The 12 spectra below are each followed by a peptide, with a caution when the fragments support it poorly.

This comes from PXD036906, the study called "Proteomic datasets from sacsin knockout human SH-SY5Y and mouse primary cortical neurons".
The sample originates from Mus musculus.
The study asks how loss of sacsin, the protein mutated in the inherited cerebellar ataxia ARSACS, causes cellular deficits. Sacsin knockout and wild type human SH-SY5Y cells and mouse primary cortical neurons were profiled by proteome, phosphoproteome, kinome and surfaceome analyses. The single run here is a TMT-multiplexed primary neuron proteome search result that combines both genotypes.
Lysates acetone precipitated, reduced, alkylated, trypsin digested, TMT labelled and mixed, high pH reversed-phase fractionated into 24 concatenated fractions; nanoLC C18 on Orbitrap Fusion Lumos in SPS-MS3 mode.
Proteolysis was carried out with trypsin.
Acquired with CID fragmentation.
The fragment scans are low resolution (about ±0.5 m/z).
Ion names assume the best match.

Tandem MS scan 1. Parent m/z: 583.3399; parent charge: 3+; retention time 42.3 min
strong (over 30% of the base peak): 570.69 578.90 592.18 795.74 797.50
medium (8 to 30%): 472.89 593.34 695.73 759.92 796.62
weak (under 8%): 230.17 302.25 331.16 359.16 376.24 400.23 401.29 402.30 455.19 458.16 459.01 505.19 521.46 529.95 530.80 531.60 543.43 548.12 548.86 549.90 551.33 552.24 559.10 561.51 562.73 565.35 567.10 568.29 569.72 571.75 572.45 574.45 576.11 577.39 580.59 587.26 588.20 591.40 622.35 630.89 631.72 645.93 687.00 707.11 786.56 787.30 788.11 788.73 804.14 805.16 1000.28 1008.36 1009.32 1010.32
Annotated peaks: 376.24 is y1+ +K[TMT6plex], 592.18 is y3+ +SE, 645.93 is y7++, 695.73 is y8++ +V, 458.16 is b2+ +[TMT6plex]-EV, 587.26 is b3+ +E, 472.89 is b4++ +K[TMT6plex], 578.90 is b6++ +PD, 588.20 is b3+ isotope, 593.34 is y3+ isotope
Assignment: [TMT6plex]-EVEK[TMT6plex]PDSEK[TMT6plex]
Confidence: 0.99
Intensity explained: 40%; Protein: Adenomatous polyposis coli protein (Apc, Q61315); Precursor neutral mass: 1746.998 Da; Residues the ladder does not order: P5-D6, S7-E8

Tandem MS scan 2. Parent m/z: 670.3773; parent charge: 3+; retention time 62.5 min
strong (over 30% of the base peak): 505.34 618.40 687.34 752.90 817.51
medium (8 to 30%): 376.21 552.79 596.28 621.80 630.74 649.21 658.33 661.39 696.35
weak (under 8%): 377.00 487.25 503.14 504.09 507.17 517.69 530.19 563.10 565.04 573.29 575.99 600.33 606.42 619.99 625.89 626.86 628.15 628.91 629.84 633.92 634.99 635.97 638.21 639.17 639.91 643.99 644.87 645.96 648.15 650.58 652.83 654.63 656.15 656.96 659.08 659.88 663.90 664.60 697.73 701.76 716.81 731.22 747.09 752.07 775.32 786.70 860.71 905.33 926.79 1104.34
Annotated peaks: 376.21 is y1+ +K[TMT6plex], 505.34 is y2+ +E, 618.40 is y3+ +I, 552.79 is b10++, 596.28 is b11++ +S, 696.35 is b13++ +SL, 752.90 is b14++ +I, 817.51 is b15++ +E, 630.74 is b12-H2O++, 687.34 is b13-H2O++
Assignment: [TMT6plex]-AEASTSSAAVSSLIEK[TMT6plex]
Confidence: 0.90
Intensity explained: 63%; Protein: FYVE, RhoGEF and PH domain-containing protein 1 (Fgd1, P52734); Precursor neutral mass: 2008.110 Da; Residues the ladder does not order: A1-V10, S12-L13

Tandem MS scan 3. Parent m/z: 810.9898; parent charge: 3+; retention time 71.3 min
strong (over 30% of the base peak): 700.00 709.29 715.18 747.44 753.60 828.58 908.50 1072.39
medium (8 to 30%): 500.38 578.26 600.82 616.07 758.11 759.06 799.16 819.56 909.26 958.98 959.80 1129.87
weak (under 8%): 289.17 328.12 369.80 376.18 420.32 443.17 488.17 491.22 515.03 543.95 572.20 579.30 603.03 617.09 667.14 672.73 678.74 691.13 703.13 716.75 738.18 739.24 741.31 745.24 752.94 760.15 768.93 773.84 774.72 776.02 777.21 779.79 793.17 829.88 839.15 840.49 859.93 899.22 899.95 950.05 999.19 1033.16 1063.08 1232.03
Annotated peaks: 376.18 is y1+ +K[TMT6plex], 491.22 is y2+ +D, 578.26 is y3+ +S, 738.18 is y4+ +C[Carbamidomethyl], 839.15 is y5+ +T, 999.19 is y6+ +C[Carbamidomethyl], 500.38 is y6++, 600.82 is y9++ +GGS, 700.00 is y11++ +PT, 779.79 is y12++ +C[Carbamidomethyl], 828.58 is y13++ +P, 908.50 is y14++ +C[Carbamidomethyl], 958.98 is y15++ +T, 1072.39 is y17++ +PE, 1129.87 is y18++ +D, 515.03 is b4+, 776.02 is b6+ +TC[Carbamidomethyl], 1033.16 is b8+ +PC[Carbamidomethyl], 716.75 is b13++, 758.11 is b6-H2O+, 616.07 is b5+ or b10++, 819.56 is y13-H2O++ or y13-NH3++, 579.30 is y3+ isotope, 739.24 is y4+ isotope, 759.06 is b6-H2O+ isotope
Assignment: [Acetyl]-MDPETC[Carbamidomethyl]PC[Carbamidomethyl]PTGGSC[Carbamidomethyl]TC[Carbamidomethyl]SDK[TMT6plex]
Confidence: 0.99
Intensity explained: 59%; Protein: Metallothionein-3 (Mt3, P28184); Precursor neutral mass: 2429.948 Da; Residues the ladder does not order: P3-E4, P9-T10, G11-S13

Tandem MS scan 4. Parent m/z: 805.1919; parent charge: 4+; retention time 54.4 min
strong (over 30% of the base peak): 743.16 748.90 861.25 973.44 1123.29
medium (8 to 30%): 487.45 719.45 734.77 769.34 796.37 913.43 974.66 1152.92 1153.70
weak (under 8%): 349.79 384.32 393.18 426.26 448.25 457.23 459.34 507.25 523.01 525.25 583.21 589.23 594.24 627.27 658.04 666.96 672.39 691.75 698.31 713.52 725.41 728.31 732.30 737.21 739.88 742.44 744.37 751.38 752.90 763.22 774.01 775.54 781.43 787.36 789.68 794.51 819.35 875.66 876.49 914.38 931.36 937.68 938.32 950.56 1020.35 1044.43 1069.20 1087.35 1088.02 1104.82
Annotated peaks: 594.24 is y6+, 819.35 is y8+ +PQ, 973.44 is y10+ +PG, 487.45 is y10++, 1044.43 is y11+ +A, 672.39 is y14++ +PTT, 1069.20 is y20++, 1152.92 is y22++ +PA, 769.34 is y22+++, 459.34 is b3+ +[TMT6plex]-GTA, 627.27 is b5+ +PA, 698.31 is b6+ +A, 913.43 is b8+ +SQ, 1123.29 is b20++, 748.90 is b12++ or y16++, 914.38 is b8+ isotope
Assignment: [TMT6plex]-GTAPAASQPAGK[TMT6plex]PQPGPTTAPGPQPAGPPR
Confidence: 0.99
Intensity explained: 49%; Protein: Protein bassoon (Bsn, O88737); Precursor neutral mass: 3216.738 Da; Residues the ladder does not order: G1-A3, P4-A5, S7-Q8, P9-A10, G11-G16, P17-T19, P21-G22, P23-Q24, P25-R30

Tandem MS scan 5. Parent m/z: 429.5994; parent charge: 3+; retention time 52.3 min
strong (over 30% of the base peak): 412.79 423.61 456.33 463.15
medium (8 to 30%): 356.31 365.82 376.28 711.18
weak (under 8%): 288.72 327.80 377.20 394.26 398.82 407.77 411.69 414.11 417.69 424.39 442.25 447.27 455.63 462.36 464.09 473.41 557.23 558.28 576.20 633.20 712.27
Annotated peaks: 376.28 is y1+ +K[TMT6plex], 463.15 is y2+ +S, 288.72 is y3++ +L, 365.82 is y5++ +PG, 557.23 is b4+, 711.18 is b6+ +PG, 356.31 is b6++, 412.79 is b7++ +L, 456.33 is b8++ +S, 447.27 is b8-H2O++, 423.61 is p-H2O+++, 377.20 is y1+ isotope, 464.09 is y2+ isotope, 558.28 is b4+ isotope, 712.27 is b6+ isotope
Assignment: [TMT6plex]-NVGGPGLSK[TMT6plex]
Confidence: 0.99
Intensity explained: 92%; Protein: Purine-rich element-binding protein gamma (Purg, Q8R4E6); Precursor neutral mass: 1285.776 Da; Residues the ladder does not order: N1-G4, P5-G6

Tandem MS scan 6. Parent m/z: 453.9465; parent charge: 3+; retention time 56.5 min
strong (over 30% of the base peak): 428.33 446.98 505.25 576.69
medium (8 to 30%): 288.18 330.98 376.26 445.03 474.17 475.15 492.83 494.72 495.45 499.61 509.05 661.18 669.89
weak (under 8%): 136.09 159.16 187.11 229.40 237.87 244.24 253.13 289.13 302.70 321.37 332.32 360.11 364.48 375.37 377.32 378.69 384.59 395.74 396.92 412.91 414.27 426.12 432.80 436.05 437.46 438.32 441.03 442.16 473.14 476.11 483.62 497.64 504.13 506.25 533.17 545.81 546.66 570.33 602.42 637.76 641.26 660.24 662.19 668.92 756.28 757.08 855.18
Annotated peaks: 376.26 is y1+ +K[TMT6plex], 505.25 is y2+ +E, 395.74 is y5++ +ADV, 509.05 is y7++ +LI, 570.33 is b3+ +[TMT6plex]-NLI, 641.26 is b4+ +A, 756.28 is b5+ +D, 428.33 is b6++ +V, 492.83 is b7++ +E, 377.32 is y1+ isotope, 506.25 is y2+ isotope
Assignment: [TMT6plex]-NLIADVEK[TMT6plex]
Confidence: 0.90
Intensity explained: 35%; Protein: ELMO domain-containing protein 1 (Elmod1, Q3V1U8); Precursor neutral mass: 1358.818 Da; Residues the ladder does not order: none

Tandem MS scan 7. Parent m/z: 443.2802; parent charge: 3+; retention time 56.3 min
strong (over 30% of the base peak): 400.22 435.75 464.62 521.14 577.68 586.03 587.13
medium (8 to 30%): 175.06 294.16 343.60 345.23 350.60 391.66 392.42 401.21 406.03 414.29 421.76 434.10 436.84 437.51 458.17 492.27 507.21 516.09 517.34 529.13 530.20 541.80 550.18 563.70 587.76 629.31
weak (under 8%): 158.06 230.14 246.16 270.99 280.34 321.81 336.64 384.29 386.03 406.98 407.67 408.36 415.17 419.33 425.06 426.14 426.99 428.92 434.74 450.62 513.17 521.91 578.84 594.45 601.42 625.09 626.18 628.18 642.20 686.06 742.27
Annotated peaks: 175.06 is y1+ +R, 246.16 is y2+ +A, 345.23 is y3+ +V, 458.17 is y4+ +L, 529.13 is y5+ +A, 642.20 is y6+ +L, 321.81 is y6++, 421.76 is y8++ +AQ, 343.60 is b5++, 400.22 is b6++ +L, 435.75 is b7++ +A, 492.27 is b8++ +L, 541.80 is b9++ +V, 577.68 is b10++ +A, 158.06 is y1-NH3+, 437.51 is p-H2O+++
Assignment: [TMT6plex]-VGTAQLALVAR
Confidence: 0.90
Intensity explained: 34%; Protein: Translation initiation factor eIF2B subunit delta (Eif2b4, Q61749); Precursor neutral mass: 1326.819 Da; Residues the ladder does not order: V1-T3, A4-Q5

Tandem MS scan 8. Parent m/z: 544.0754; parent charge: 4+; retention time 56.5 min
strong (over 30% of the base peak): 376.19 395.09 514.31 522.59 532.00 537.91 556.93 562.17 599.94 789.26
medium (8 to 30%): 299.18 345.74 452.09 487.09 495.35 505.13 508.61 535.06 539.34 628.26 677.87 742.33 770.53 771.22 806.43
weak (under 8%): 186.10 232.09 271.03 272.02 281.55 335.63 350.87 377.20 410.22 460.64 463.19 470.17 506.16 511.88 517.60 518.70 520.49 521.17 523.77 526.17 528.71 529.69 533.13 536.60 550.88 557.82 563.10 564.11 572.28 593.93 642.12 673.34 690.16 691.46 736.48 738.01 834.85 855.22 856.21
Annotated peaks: 376.19 is y1+ +K[TMT6plex], 505.13 is y2+ +E, 562.17 is y3+ +G, 690.16 is y5+ +GA, 345.74 is y5++, 628.26 is b8++, 677.87 is b9++ +V, 742.33 is b10++ +E, 771.22 is b11++ +G, 806.43 is b12++ +A, 834.85 is b13++ +G, 487.09 is y2-H2O+, 377.20 is y1+ isotope, 506.16 is y2+ isotope, 563.10 is y3+ isotope
Assignment: [TMT6plex]-IK[TMT6plex]PAATSQVEGAGEK[TMT6plex]
Confidence: 0.99
Intensity explained: 26%; Precursor neutral mass: 2172.272 Da; Residues the ladder does not order: I1-Q8

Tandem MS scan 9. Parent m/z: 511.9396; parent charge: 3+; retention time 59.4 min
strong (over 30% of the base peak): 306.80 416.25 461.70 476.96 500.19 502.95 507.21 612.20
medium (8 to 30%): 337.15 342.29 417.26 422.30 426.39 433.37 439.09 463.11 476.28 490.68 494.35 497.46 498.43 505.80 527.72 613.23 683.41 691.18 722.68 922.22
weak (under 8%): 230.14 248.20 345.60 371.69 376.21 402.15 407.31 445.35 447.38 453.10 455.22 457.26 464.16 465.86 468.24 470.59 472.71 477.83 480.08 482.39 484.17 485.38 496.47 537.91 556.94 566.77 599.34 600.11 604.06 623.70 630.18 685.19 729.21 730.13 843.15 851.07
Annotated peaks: 402.15 is y3+ +NIR, 612.20 is y5+ +PL, 306.80 is y5++, 683.41 is y6+ +A, 342.29 is y6++, 843.15 is y7+ +C[Carbamidomethyl], 422.30 is y7++, 502.95 is b2+ +[TMT6plex]-SW, 604.06 is b3+ +T, 691.18 is b4+ +S, 426.39 is b5++ +C[Carbamidomethyl], 922.22 is b6+ +A, 461.70 is b6++, 566.77 is b8++ +PL, 623.70 is b9++ +N, 507.21 is y9-H2O++, 505.80 is p-H2O+++, 613.23 is y5+ isotope
Assignment: [TMT6plex]-SWTSC[Carbamidomethyl]APLNIR
Confidence: 0.99
Intensity explained: 42%; Protein: Influenza virus NS1A-binding protein homolog (Ivns1abp, Q920Q8); Precursor neutral mass: 1532.797 Da; Residues the ladder does not order: S1-W2, P7-L8, I10-R11

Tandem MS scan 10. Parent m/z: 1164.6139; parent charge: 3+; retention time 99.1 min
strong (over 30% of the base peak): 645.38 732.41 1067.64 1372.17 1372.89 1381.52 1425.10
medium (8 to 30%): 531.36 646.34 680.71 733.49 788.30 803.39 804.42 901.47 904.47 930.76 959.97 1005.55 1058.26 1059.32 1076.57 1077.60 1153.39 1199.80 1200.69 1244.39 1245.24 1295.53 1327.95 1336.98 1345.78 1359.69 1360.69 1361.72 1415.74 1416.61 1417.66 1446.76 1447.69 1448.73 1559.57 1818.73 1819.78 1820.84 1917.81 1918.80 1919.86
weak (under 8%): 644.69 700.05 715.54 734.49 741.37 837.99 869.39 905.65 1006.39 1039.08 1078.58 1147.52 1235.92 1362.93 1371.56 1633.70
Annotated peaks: 645.38 is y4+, 732.41 is y5+ +S, 803.39 is y6+ +A, 904.47 is y7+ +T, 1005.55 is y8+ +T, 1076.57 is y9+ +A, 1359.69 is y12+ +PSV, 1446.76 is y13+ +S, 930.76 is y17++, 531.36 is b3+ +[TMT6plex]-LST, 741.37 is b5+ +PL, 869.39 is b6+ +Q, 1416.61 is b11+, 1818.73 is b15+, 1917.81 is b16+ +V, 959.97 is b16++, 1244.39 is b22++, 1058.26 is b18-H2O++, 1199.80 is b21-H2O++, 1372.17 is b25-H2O++, 646.34 is y4+ isotope, 733.49 is y5+ isotope, 804.42 is y6+ isotope, 905.65 is y7+ isotope, 1006.39 is y8+ isotope, 1077.60 is y9+ isotope, 1417.66 is b11+ isotope, 1447.69 is y13+ isotope
Assignment: [TMT6plex]-LSTPLQTNC[Carbamidomethyl]TASESVVQSPSVATTASPATK[TMT6plex]
Confidence: 0.99
Intensity explained: 45%; Protein: Aminoacyl tRNA synthase complex-interacting multifunctional protein 1 (Aimp1, P31230); Precursor neutral mass: 3490.820 Da; Residues the ladder does not order: L1-T3, P4-L5, T7-A11, S12-E13, S14-V15, P19-V21, P27-K30

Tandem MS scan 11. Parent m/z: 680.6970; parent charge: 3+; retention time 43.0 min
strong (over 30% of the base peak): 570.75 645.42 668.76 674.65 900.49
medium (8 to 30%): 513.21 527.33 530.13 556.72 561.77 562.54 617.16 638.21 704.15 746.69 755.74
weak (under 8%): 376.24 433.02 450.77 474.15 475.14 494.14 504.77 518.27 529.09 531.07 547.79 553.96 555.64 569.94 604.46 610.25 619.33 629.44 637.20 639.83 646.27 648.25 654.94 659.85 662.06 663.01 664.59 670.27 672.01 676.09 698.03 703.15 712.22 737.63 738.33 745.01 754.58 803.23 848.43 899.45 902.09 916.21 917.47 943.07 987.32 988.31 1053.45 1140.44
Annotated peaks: 376.24 is y1+ +K[TMT6plex], 530.13 is y3+ +PG, 617.16 is y4+ +S, 704.15 is y5+ +S, 803.23 is y6+ +V, 900.49 is y7+ +P, 450.77 is y7++, 987.32 is y8+ +S, 494.14 is y8++, 648.25 is y11++ +GNH, 848.43 is y15++, 916.21 is b7+, 1053.45 is b8+ +H, 527.33 is b8++, 1140.44 is b9+ +S, 570.75 is b9++, 668.76 is b11++ +PV, 712.22 is b12++ +S, 755.74 is b13++ +S, 513.21 is y3-NH3+, 561.77 is b9-H2O++, 746.69 is b13-H2O++, 674.65 is p-H2O+++, 531.07 is y3+ isotope, 988.31 is y8+ isotope
Assignment: [TMT6plex]-DAVTEGNHSPVSSPGK[TMT6plex]
Confidence: 0.99
Intensity explained: 72%; Protein: A-kinase anchor protein SPHKAP (Sphkap, Q6NSW3); Precursor neutral mass: 2039.069 Da; Residues the ladder does not order: A2-E5, G6-N7, P14-G15

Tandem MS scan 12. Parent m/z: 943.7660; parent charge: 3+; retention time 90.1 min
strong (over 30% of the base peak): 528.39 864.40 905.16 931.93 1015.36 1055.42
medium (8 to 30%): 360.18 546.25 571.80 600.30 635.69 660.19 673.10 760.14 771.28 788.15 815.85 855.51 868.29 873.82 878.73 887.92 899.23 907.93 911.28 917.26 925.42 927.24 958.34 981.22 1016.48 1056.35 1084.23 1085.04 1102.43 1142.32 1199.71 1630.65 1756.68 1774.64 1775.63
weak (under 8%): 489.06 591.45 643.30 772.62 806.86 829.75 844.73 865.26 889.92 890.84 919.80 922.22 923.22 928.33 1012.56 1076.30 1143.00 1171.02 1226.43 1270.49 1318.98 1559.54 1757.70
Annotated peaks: 360.18 is y3+ +GQR, 489.06 is y4+ +E, 546.25 is y5+ +G, 660.19 is y6+ +N, 788.15 is y7+ +Q, 958.34 is y9+ +GL, 1055.42 is y10+ +P, 528.39 is y10++, 571.80 is y11++ +S, 600.30 is y12++ +G, 1270.49 is y13+ +A, 635.69 is y13++, 864.40 is y18++, 907.93 is y19++ +S, 981.22 is y20++ +F, 868.29 is b5+, 1015.36 is b6+ +F, 1102.43 is b7+ +S, 1559.54 is b12+, 1774.64 is b15+ +AGS, 887.92 is b15++, 1143.00 is b20++, 643.30 is y6-NH3+, 855.51 is y18-H2O++, 1756.68 is b15-H2O+, 878.73 is b15-H2O++, 927.24 is b16-H2O++, 1012.56 is b18-H2O++, 1076.30 is b19-H2O++, 1226.43 is b22-H2O++, 1318.98 is b24-H2O++, 771.28 is y7-NH3+ or b12-H2O++, 815.85 is y17++ or b13++, 1630.65 is y17+ or b13+, 911.28 is p-H3PO4+++, 1016.48 is b6+ isotope, 1056.35 is y10+ isotope, 1775.63 is b15+ isotope
Assignment: [TMT6plex]-LQS[Phospho]TEFSPSGSEAGSPGLQNGEGQR
Confidence: 0.70
Could also be: [TMT6plex]-LQST[Phospho]EFSPSGSEAGSPGLQNGEGQR [0.25]
Protein: Dematin (Dmtn, Q9WV69); Precursor neutral mass: 2828.276 Da